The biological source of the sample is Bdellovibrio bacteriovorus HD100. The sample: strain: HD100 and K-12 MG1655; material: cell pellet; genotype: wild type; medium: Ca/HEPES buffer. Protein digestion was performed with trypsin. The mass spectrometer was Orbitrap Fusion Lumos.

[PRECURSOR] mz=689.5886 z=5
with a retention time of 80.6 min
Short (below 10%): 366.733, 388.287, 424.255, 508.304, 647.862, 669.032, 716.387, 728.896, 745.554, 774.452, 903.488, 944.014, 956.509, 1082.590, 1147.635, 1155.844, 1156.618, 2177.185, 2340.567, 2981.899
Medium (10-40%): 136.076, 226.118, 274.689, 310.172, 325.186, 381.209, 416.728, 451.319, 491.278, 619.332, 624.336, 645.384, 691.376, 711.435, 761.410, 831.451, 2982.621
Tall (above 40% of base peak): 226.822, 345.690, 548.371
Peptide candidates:
#1 (+304.21)-ADQAAAANPK(+304.21)DPQYLFPQVVYPK(+304.21)	0.90
Modifications: a TMTpro tag on the N-terminus, a TMTpro tag on K10 and a TMTpro tag on K23
Mass error: -0.1 ppm
Bond coverage: 9 of 22
Order not shown by the fragments: A1-D2, N8-D11, P12-Q13, Y14-V20
Marked peaks: 548.37 = y2 | 451.32 = y1 | 831.45 = b11++ | 619.33 = b3 | 274.69 = y2++ | 711.44 = y3 | 325.19 = PQV internal | 645.38 = PK(+304.21)D internal | 761.41 = b5 | 136.08 = Imm-Y | 491.28 = b2 | 903.49 = b7 | 424.26 = PQVV internal | 944.01 = b13++